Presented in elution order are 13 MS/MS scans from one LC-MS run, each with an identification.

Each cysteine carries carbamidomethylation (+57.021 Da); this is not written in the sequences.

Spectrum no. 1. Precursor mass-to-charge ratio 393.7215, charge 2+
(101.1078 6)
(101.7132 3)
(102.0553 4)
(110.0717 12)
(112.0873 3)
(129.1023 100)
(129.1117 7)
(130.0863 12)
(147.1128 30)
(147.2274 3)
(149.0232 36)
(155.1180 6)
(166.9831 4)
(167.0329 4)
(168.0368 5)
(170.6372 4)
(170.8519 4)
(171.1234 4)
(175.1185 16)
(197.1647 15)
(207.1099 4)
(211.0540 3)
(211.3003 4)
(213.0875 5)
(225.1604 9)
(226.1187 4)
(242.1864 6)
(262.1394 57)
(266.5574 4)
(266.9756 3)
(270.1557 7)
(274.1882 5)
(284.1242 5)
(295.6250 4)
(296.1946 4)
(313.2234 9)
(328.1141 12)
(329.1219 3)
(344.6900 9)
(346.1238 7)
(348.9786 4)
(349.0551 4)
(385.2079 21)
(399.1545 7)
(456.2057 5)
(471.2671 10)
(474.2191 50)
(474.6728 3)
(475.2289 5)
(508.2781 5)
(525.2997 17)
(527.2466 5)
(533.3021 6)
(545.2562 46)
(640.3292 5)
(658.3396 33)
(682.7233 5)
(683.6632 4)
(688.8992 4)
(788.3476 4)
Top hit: KLAPDDK
Reliability: 0.99
Also possible: nothing close
Modified residues: none; Molecular formula: C34H59N9O12; Monoisotopic mass: 785.4283 Da; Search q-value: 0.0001; Precursor neutral mass: 785.428 Da; Order not fixed by the main ion series: P4-D5
Fragment ions: 101.1078 = a1; 129.1023 = y1-H2O; 130.0863 = y1-NH3; 147.1128 = y1; 213.0875 = int(PD); 225.1604 = b2-NH3; 242.1864 = b2; 262.1394 = y2; 284.1242 = int(APD); 296.1946 = b3-NH3; 313.2234 = b3; 328.1141 = int(PDD); 385.2079 = prec-NH3(2+); 456.2057 = y4-H2O; 474.2191 = y4; 508.2781 = b5-NH3; 525.2997 = b5; 527.2466 = y5-H2O; 545.2562 = y5; 640.3292 = b6; 658.3396 = y6

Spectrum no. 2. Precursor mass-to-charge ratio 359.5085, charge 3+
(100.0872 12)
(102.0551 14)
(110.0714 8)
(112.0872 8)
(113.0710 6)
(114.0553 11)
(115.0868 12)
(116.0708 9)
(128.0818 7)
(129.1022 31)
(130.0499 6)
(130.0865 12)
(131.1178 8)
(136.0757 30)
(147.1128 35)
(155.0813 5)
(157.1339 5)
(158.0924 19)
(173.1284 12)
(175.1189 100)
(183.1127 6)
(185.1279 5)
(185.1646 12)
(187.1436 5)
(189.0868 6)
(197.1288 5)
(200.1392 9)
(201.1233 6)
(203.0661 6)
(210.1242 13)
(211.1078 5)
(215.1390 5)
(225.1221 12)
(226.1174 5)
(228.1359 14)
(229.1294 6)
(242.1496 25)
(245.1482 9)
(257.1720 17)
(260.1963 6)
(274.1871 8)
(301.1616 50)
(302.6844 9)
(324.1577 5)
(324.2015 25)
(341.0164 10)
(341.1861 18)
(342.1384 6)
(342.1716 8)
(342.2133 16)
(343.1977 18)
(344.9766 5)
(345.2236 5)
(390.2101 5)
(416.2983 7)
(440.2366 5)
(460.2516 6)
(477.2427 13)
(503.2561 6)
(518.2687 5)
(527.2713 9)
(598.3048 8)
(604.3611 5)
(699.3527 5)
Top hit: VYDTASHQR
Reliability: 0.99
Also possible: nothing close
Modified residues: none; Molecular formula: C45H69N15O16; Monoisotopic mass: 1075.5047 Da; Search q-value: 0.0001; Precursor neutral mass: 1075.504 Da; Order not fixed by the main ion series: V1-D3, H7-Q8
Fragment ions: 110.0714 = H immonium; 112.0872 = R-NH3 immonium; 136.0757 = Y immonium; 158.0924 = y1-NH3; 175.1189 = y1; 440.2366 = y3; 527.2713 = y4; 598.3048 = y5; 699.3527 = y6

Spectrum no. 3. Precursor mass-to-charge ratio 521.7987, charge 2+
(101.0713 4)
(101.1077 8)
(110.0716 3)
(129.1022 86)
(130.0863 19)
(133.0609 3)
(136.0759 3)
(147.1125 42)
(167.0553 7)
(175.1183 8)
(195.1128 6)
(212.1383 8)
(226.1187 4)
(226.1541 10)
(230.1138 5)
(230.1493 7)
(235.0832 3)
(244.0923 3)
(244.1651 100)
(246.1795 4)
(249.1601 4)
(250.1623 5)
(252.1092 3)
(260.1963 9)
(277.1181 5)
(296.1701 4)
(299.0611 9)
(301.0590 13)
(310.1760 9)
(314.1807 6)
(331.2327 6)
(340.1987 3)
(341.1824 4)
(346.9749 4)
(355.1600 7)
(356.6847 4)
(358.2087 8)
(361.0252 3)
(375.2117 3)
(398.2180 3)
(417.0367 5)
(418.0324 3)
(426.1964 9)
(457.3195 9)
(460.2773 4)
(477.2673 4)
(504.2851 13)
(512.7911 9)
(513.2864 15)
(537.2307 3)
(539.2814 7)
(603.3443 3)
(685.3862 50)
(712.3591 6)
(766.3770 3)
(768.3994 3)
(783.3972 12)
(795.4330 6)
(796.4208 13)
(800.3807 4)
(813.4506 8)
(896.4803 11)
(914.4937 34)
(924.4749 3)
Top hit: KTQPQEAIK
Reliability: 0.99
Also possible: nothing close
Modified residues: none; Molecular formula: C45H79N13O15; Monoisotopic mass: 1041.5819 Da; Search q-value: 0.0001; Precursor neutral mass: 1041.583 Da; Order not fixed by the main ion series: P4-Q5
Fragment ions: 101.0713 = Q immonium; 101.1077 = a1; 129.1022 = y1-H2O; 130.0863 = y1-NH3; 147.1125 = y1; 212.1383 = b2-H2O; 226.1187 = int(QP); 230.1138 = int(TQ); 230.1493 = b2; 260.1963 = y2; 331.2327 = y3; 340.1987 = b3-H2O; 341.1824 = b3-NH3; 355.1600 = int(PQE); 356.6847 = b6(2+); 358.2087 = b3; 398.2180 = y7-H2O(2+); 426.1964 = int(PQEA); 460.2773 = y4; 512.7911 = prec-H2O(2+); 513.2864 = prec-NH3(2+); 539.2814 = int(PQEAI); 685.3862 = y6; 712.3591 = b6; 766.3770 = b7-NH3; 783.3972 = b7; 795.4330 = y7-H2O; 796.4208 = y7-NH3; 813.4506 = y7; 896.4803 = b8; 914.4937 = y8

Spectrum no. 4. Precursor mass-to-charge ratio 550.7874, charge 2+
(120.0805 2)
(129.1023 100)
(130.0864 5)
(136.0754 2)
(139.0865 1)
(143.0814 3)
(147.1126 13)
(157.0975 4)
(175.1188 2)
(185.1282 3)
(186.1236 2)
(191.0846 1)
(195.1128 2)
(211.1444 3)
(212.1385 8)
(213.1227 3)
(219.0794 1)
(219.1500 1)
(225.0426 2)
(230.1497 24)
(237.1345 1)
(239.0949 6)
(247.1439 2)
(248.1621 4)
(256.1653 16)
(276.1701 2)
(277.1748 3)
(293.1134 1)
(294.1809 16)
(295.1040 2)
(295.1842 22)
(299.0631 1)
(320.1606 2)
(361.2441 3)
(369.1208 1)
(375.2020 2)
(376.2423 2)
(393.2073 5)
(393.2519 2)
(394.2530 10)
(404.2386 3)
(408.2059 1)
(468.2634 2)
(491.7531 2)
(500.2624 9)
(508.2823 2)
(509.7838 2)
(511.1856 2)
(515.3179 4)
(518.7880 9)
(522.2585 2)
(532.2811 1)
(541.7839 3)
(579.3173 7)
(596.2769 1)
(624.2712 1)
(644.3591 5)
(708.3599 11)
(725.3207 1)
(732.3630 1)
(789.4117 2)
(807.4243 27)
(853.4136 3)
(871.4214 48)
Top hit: TKYEAM[Oxidation]LTK
Reliability: 0.99
Also possible: nothing close
Modified residues: oxidation on M6; Molecular formula: C48H81N11O16S; Monoisotopic mass: 1099.5583 Da; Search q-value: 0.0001; Source protein: Zn-dependent PLC domain-containing protein (AXG93_3242s1490, A0A176WK08); Precursor neutral mass: 1099.560 Da; Order not fixed by the main ion series: none
Fragment ions: 129.1023 = y1-H2O; 130.0864 = y1-NH3; 136.0754 = Y immonium; 147.1126 = y1; 212.1385 = b2-H2O; 213.1227 = b2-NH3; 230.1497 = b2; 248.1621 = y2; 361.2441 = y3; 375.2020 = b3-H2O; 468.2634 = y8-CH4SO(2+); 491.7531 = y8-NH3(2+); 500.2624 = y8(2+); 508.2823 = y4; 511.1856 = int(YEAM[Oxidation]); 515.3179 = y5-CH4SO; 518.7880 = prec-CH4SO(2+); 522.2585 = b4; 541.7839 = prec-H2O(2+); 579.3173 = y5; 644.3591 = y6-CH4SO; 708.3599 = y6; 789.4117 = b7-CH4SO; 807.4243 = y7-CH4SO; 853.4136 = b7; 871.4214 = y7

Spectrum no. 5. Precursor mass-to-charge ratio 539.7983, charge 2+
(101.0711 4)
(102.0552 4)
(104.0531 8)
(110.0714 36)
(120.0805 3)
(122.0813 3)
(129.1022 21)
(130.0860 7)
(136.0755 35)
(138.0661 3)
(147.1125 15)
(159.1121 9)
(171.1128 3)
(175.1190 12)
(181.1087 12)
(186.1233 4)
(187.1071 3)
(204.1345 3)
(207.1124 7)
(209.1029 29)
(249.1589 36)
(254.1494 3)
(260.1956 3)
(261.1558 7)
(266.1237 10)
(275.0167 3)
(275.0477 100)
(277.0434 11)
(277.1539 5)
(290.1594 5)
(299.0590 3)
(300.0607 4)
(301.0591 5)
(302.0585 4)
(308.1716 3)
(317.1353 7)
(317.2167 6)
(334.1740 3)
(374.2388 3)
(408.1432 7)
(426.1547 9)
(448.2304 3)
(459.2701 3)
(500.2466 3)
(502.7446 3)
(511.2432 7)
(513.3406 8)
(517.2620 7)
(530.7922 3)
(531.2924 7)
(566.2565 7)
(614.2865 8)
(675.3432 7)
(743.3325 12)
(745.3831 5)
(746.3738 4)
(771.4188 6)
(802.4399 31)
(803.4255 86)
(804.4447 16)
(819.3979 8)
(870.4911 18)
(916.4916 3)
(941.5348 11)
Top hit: HAVEEPVGIK
Reliability: 0.99
Also possible: nothing close
Modified residues: none; Molecular formula: C48H79N13O15; Monoisotopic mass: 1077.5819 Da; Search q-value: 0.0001; Precursor neutral mass: 1077.582 Da; Order not fixed by the main ion series: P6-V7
Fragment ions: 102.0552 = E immonium; 110.0714 = H immonium; 129.1022 = y1-H2O; 130.0860 = y1-NH3; 147.1125 = y1; 181.1087 = a2; 209.1029 = b2; 254.1494 = int(PVG); 260.1956 = y2; 290.1594 = b3-H2O; 308.1716 = b3; 317.2167 = y3; 513.3406 = y5; 530.7922 = prec-H2O(2+); 566.2565 = b5; 771.4188 = y7; 819.3979 = b8; 870.4911 = y8; 941.5348 = y9
Apparently also in the isolation window: VREDNEMNQEIGGK (3+), giving 204.1345 = y2; 261.1558 = y3; 374.2388 = y4; 500.2466 = b4; 614.2865 = b5; 743.3325 = b6; 745.3831 = y7

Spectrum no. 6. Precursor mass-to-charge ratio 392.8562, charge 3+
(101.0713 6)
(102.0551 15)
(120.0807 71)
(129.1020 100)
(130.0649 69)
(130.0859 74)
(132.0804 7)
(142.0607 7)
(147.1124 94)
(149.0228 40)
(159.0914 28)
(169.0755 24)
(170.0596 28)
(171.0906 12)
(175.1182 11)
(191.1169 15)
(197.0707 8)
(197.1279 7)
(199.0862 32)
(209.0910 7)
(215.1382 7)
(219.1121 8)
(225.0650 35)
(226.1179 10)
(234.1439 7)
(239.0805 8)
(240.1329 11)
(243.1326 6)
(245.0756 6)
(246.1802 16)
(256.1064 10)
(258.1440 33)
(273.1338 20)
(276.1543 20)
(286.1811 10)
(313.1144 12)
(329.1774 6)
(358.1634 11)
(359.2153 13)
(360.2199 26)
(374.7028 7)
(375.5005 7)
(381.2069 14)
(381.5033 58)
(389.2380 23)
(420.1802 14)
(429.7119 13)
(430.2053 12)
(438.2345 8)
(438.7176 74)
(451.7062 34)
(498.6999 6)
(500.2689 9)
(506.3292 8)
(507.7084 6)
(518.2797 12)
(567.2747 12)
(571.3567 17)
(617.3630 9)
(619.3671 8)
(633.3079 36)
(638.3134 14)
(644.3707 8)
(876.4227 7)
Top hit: NWDKDELEK
Reliability: 0.99
Also possible: nothing close
Modified residues: none; Molecular formula: C51H77N13O19; Monoisotopic mass: 1175.5459 Da; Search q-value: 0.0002; Precursor neutral mass: 1175.547 Da; Order not fixed by the main ion series: N1-W2
Fragment ions: 102.0551 = E immonium; 129.1020 = y1-H2O; 130.0859 = y1-NH3; 147.1124 = y1; 159.0914 = W immonium; 258.1440 = y2-H2O; 273.1338 = a2; 276.1543 = y2; 381.2069 = y6(2+); 389.2380 = y3; 429.7119 = y7-H2O(2+); 430.2053 = y7-NH3(2+); 438.7176 = y7(2+); 500.2689 = y4-H2O; 518.2797 = y4; 633.3079 = y5; 876.4227 = y7

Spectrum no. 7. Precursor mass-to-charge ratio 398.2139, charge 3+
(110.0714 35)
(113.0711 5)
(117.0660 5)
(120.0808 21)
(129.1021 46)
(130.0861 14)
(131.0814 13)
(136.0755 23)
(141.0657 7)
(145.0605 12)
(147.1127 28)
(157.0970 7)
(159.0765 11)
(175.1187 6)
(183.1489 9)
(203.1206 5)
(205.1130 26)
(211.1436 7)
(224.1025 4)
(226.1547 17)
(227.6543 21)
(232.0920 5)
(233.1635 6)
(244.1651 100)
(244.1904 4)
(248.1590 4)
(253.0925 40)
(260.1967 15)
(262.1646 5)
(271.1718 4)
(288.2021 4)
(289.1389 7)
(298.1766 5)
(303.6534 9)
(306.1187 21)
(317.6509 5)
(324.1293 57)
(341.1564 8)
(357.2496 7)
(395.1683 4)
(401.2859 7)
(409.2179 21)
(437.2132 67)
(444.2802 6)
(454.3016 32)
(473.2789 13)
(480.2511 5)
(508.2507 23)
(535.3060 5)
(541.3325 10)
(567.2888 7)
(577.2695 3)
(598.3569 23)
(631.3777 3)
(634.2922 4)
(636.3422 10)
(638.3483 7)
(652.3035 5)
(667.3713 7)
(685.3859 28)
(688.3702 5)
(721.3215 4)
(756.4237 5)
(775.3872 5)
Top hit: HDAIASGSPLPK
Reliability: 0.99
Also possible: nothing close
Modified residues: none; Molecular formula: C52H85N15O17; Monoisotopic mass: 1191.6248 Da; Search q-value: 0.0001; Source protein: VHS domain-containing protein (AXG93_1276s1050, A0A176WGY4); Precursor neutral mass: 1191.620 Da; Order not fixed by the main ion series: H1-D2
Fragment ions: 110.0714 = H immonium; 117.0660 = int(SG-CO); 129.1021 = y1-H2O; 130.0861 = y1-NH3; 131.0814 = int(AS-CO); 141.0657 = int(AS-H2O); 145.0605 = int(SG); 147.1127 = y1; 159.0765 = int(AS); 183.1489 = int(PL-CO); 211.1436 = int(PL); 226.1547 = y2-H2O; 227.6543 = y4(2+); 232.0920 = int(SGS); 244.1651 = y2; 253.0925 = b2; 262.1646 = y5-H2O(2+); 271.1718 = y5(2+); 289.1389 = b6-H2O(2+); 298.1766 = int(SPL); 306.1187 = b3-H2O; 317.6509 = b7-H2O(2+); 324.1293 = b3; 357.2496 = y3; 409.2179 = a4; 437.2132 = b4; 454.3016 = y4; 508.2507 = b5; 541.3325 = y5; 577.2695 = b6-H2O; 598.3569 = y6; 634.2922 = b7-H2O; 652.3035 = b7; 667.3713 = y7-H2O; 685.3859 = y7; 721.3215 = b8-H2O; 756.4237 = y8

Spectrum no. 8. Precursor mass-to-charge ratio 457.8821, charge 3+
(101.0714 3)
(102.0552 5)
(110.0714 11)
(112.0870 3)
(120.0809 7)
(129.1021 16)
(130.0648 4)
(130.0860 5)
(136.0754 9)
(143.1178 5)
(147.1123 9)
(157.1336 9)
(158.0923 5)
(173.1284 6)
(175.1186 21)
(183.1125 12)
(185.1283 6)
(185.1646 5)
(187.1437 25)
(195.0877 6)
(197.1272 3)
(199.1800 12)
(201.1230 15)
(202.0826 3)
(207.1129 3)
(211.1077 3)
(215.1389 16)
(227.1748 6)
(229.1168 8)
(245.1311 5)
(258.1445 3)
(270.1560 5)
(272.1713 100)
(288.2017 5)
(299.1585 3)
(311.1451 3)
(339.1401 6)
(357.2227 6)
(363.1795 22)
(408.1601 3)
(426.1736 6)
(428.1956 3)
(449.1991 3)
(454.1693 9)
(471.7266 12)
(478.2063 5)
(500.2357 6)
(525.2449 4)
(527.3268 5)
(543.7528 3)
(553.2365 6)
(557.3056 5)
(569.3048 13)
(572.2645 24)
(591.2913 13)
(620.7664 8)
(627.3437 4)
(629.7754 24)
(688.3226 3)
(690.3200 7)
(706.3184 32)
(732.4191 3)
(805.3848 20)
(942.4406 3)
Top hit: LDGSGHVDLDGMR
Reliability: 0.99
Also possible: nothing close
Modified residues: none; Molecular formula: C55H90N18O21S; Monoisotopic mass: 1370.6249 Da; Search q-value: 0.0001; Source protein: SMP-30/Gluconolactonase/LRE-like region domain-containing protein (MARPO_0040s0001, A0A2R6WNE1); Precursor neutral mass: 1370.624 Da; Order not fixed by the main ion series: G11-M12
Fragment ions: 110.0714 = H immonium; 112.0870 = R-NH3 immonium; 158.0923 = y1-NH3; 175.1186 = y1; 201.1230 = a2; 202.0826 = int(GSG); 211.1077 = b2-H2O; 229.1168 = b2; 258.1445 = a3; 339.1401 = int(GSGH); 363.1795 = y3; 471.7266 = y8(2+); 478.2063 = y4; 500.2357 = y9(2+); 543.7528 = y10(2+); 572.2645 = y11(2+); 591.2913 = y5; 620.7664 = y12-H2O(2+); 629.7754 = y12(2+); 706.3184 = y6; 805.3848 = y7; 942.4406 = y8

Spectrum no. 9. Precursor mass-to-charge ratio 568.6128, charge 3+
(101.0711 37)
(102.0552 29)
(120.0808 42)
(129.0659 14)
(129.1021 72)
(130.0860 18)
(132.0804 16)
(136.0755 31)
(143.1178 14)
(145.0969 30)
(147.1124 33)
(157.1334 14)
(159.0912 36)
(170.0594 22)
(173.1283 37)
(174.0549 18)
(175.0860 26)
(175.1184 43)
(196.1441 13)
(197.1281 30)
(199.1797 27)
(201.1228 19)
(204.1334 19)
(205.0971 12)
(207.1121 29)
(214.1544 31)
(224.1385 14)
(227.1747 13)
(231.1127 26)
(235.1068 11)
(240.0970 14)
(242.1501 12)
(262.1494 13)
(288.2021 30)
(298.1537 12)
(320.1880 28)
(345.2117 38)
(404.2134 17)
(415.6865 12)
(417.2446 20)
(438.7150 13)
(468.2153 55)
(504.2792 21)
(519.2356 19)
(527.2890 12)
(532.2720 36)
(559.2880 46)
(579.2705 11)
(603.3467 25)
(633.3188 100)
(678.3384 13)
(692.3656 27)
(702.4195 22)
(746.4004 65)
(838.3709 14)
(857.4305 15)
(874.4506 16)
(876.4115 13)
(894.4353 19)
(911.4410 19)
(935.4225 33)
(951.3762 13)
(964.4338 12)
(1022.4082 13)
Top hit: WKEEQEQLTDELR
Reliability: 0.99
Also possible: nothing close
Modified residues: none; Molecular formula: C73H114N20O27; Monoisotopic mass: 1702.8162 Da; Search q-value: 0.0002; Precursor neutral mass: 1702.817 Da; Order not fixed by the main ion series: W1-E6
Fragment ions: 101.0711 = Q immonium; 102.0552 = E immonium; 159.0912 = W immonium; 175.1184 = y1; 288.2021 = y2; 298.1537 = b2-NH3; 415.6865 = b6(2+); 417.2446 = y3; 532.2720 = y4; 633.3188 = y5; 746.4004 = y6; 857.4305 = y7-NH3

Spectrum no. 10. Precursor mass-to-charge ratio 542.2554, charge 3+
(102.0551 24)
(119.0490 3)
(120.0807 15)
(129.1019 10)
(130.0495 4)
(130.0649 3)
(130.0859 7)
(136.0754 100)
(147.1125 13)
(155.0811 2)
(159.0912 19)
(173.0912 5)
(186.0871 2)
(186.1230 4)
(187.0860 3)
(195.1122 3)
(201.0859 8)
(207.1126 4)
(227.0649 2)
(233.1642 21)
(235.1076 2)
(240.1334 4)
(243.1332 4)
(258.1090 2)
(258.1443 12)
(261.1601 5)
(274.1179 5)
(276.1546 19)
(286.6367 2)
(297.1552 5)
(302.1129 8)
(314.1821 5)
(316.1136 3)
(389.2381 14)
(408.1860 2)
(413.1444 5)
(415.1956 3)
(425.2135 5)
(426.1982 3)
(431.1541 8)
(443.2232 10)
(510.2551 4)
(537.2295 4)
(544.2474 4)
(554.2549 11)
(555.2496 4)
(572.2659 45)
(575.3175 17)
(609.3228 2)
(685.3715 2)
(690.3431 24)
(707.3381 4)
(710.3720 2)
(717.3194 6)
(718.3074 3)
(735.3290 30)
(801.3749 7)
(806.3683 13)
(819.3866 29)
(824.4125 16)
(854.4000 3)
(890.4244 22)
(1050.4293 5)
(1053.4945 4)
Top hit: KGQEEYAEDWLEK
Reliability: 0.99
Also possible: nothing close
Modified residues: none; Molecular formula: C72H105N17O26; Monoisotopic mass: 1623.7417 Da; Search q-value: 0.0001; Source protein: Alpha-1,4 glucan phosphorylase (AXG93_1335s1250, A0A176W7D3); Precursor neutral mass: 1623.744 Da; Order not fixed by the main ion series: K1-G2
Fragment ions: 102.0551 = E immonium; 129.1019 = y1-H2O; 130.0859 = y1-NH3; 136.0754 = Y immonium; 147.1125 = y1; 159.0912 = W immonium; 173.0912 = int(AE-CO); 186.0871 = int(GQ); 186.1230 = b2; 201.0859 = int(AE); 207.1126 = int(YA-CO); 235.1076 = int(YA); 243.1332 = int(LE); 258.1090 = int(QE); 258.1443 = y2-H2O; 274.1179 = int(DW-CO); 276.1546 = y2; 286.6367 = b5(2+); 297.1552 = b3-NH3; 302.1129 = int(DW); 314.1821 = b3; 316.1136 = int(AED); 389.2381 = y3; 413.1444 = int(EDW-H2O); 415.1956 = int(DWL); 425.2135 = b4-H2O; 426.1982 = b4-NH3; 431.1541 = int(EDW); 443.2232 = b4; 554.2549 = b5-H2O; 572.2659 = b5; 575.3175 = y4; 690.3431 = y5; 707.3381 = a6; 717.3194 = b6-H2O; 718.3074 = b6-NH3; 735.3290 = b6; 801.3749 = y6-H2O; 806.3683 = b7; 819.3866 = y6; 890.4244 = y7; 1050.4293 = b9; 1053.4945 = y8

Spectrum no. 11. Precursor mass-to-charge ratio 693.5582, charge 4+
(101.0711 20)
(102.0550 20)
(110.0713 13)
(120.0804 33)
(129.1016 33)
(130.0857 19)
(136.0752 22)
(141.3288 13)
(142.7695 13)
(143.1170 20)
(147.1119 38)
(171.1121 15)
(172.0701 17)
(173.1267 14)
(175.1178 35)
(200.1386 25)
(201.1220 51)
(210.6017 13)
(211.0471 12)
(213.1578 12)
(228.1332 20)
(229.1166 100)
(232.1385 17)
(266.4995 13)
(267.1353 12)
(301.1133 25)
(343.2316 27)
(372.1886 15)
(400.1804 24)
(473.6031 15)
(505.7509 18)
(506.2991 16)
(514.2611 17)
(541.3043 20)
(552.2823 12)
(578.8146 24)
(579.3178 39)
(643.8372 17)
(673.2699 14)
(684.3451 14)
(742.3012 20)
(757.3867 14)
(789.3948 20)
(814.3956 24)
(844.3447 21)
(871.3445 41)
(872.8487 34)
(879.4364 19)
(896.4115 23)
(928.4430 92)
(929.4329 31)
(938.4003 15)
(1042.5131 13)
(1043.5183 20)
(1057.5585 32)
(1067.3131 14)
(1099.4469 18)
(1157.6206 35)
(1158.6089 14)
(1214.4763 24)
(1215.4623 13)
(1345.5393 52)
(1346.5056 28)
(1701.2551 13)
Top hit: LREAASEGNVGGDAVMDEVEDEDAHR
Reliability: 0.90
Also possible: nothing close
Modified residues: none; Molecular formula: C110H175N35O47S; Monoisotopic mass: 2770.2100 Da; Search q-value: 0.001; Source protein: RRM domain-containing protein (Mp_1g12870, A0AAF6API9); Precursor neutral mass: 2770.204 Da; Order not fixed by the main ion series: L1-A5, S6-E7, G12-V15, E18-V19, D21-H25
Fragment ions: 102.0550 = E immonium; 110.0713 = H immonium; 175.1178 = y1; 301.1133 = int(EGN); 400.1804 = int(EGNV); 505.7509 = b10-NH3(2+); 514.2611 = b10(2+); 541.3043 = b5; 673.2699 = y11(2+); 742.3012 = y6; 757.3867 = b7; 814.3956 = b8; 844.3447 = y15(2+); 871.3445 = y7; 872.8487 = y16(2+); 928.4430 = b9; 1099.4469 = y9; 1214.4763 = y10; 1345.5393 = y11

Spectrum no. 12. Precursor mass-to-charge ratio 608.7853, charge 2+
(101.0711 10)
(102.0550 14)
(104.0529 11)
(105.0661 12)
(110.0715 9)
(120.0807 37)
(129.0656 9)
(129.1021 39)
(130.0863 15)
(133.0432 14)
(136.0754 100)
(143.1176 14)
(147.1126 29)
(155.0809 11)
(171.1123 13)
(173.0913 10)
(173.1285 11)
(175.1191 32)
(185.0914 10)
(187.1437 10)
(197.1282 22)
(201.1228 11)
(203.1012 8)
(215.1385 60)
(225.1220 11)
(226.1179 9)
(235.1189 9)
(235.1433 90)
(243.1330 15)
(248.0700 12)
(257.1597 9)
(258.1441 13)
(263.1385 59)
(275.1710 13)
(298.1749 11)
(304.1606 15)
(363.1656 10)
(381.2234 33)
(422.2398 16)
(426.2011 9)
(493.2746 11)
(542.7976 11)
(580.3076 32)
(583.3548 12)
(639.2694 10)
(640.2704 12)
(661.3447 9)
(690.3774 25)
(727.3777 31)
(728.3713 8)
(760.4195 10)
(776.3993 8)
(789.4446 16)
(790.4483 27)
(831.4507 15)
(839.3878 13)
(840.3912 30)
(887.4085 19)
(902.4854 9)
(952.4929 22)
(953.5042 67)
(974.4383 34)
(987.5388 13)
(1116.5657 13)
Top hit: ELSCFSAFQK
Reliability: 0.99
Also possible: nothing close
Modified residues: only the fixed ones; Molecular formula: C54H81N13O17S; Monoisotopic mass: 1215.5594 Da; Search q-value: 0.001; Precursor neutral mass: 1215.556 Da; Order not fixed by the main ion series: E1-L2
Fragment ions: 101.0711 = Q immonium; 102.0550 = a1; 120.0807 = F immonium; 129.1021 = y1-H2O; 130.0863 = y1-NH3; 133.0432 = C(cam) immonium; 147.1126 = y1; 215.1385 = a2; 225.1220 = b2-H2O; 243.1330 = b2; 257.1597 = y2-H2O; 258.1441 = y2-NH3; 275.1710 = y2; 422.2398 = y3; 493.2746 = y4; 580.3076 = y5; 727.3777 = y6; 887.4085 = y7; 974.4383 = y8

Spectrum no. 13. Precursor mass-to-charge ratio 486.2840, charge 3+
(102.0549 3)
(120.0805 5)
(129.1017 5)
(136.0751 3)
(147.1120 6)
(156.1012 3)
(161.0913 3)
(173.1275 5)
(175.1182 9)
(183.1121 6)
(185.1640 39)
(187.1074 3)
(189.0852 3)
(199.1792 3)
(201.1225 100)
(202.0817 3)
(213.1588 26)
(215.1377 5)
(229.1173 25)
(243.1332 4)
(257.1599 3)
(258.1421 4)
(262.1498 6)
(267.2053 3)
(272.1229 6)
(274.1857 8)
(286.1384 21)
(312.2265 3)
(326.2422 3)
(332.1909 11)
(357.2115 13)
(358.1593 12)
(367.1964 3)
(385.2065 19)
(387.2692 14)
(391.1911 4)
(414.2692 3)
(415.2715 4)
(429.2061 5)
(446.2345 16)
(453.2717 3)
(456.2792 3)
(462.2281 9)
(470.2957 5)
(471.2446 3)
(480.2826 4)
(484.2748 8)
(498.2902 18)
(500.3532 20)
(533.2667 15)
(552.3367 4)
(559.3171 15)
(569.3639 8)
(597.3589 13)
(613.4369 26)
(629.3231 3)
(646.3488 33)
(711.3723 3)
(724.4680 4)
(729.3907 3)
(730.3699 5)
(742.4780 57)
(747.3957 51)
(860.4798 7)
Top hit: LVLGDVITSLNGQK
Reliability: 0.99
Also possible: nothing close
Modified residues: none; Molecular formula: C64H113N17O21; Monoisotopic mass: 1455.8297 Da; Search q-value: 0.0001; Source protein: PDZ domain-containing protein (AXG93_4280s1190, A0A176WLN3); Precursor neutral mass: 1455.830 Da; Order not fixed by the main ion series: L1-V2, G4-D5, G12-Q13
Fragment ions: 129.1017 = y1-H2O; 147.1120 = y1; 185.1640 = a2; 213.1588 = b2; 257.1599 = y2-H2O; 258.1421 = y2-NH3; 272.1229 = int(GDV); 286.1384 = int(LGD); 326.2422 = b3; 332.1909 = y3; 385.2065 = int(VLGD); 429.2061 = y4-NH3; 446.2345 = y4; 470.2957 = a5; 480.2826 = y9(2+); 498.2902 = b5; 559.3171 = y5; 569.3639 = a6; 597.3589 = b6; 629.3231 = y6-NH3; 646.3488 = y6; 729.3907 = y7-H2O; 730.3699 = y7-NH3; 747.3957 = y7; 860.4798 = y8

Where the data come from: Sample organism: Marchantia polymorpha. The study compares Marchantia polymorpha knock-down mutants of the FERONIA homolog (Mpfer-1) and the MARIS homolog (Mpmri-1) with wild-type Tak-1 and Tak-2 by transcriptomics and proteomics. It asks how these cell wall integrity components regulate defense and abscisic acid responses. Experimental condition: run type: fraction series; material: thallus with rhizoids; pooled conditions: Tak-1, Tak-2, Mpfer-1, Mpmri-1; extract: strong cation exchange fractionation; fraction: SCX fraction 7. Cleaved with trypsin. Fragment spectra were generated by HCD and measured on Q Exactive Plus.